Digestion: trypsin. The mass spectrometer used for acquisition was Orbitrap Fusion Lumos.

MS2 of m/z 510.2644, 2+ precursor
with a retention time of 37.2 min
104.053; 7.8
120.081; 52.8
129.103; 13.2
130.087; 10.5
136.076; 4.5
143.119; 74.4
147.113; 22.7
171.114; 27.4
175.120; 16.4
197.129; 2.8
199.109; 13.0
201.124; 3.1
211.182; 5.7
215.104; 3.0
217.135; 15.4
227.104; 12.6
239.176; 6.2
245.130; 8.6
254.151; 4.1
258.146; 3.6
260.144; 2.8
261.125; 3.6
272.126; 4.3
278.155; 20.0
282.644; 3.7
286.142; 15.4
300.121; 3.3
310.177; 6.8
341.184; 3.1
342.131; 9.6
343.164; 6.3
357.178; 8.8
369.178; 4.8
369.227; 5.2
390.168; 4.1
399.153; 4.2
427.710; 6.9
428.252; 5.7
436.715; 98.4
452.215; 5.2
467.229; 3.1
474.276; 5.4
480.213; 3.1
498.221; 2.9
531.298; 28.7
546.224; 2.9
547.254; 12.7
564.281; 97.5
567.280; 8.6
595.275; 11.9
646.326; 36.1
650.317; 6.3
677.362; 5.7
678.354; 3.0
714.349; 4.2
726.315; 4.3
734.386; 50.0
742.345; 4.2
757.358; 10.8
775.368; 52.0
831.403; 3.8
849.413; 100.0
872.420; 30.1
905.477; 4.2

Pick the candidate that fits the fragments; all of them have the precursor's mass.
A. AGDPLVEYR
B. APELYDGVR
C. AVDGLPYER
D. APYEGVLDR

C, peptide AVDGLPYER. Ion matches (b and y): 2 for A, 1 for B, 10 for C and 1 for D.

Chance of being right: 0.99
Marked peaks: [(849.413, "y7"), (564.281, "y4"), (143.119, "a2"), (734.386, "y6"), (171.114, "b2"), (175.120, "y1"), (286.142, "b3"), (547.254, "y4-NH3"), (343.164, "b4"), (677.362, "y5"), (136.076, "imm(Y)"), (272.126, "int(VDG)"), (390.168, "int(PYE)"), (831.403, "y7-H2O"), (282.644, "y4++"), (261.125, "int(PY)"), (258.146, "a3"), (467.229, "y3"), (215.104, "int(VD)")]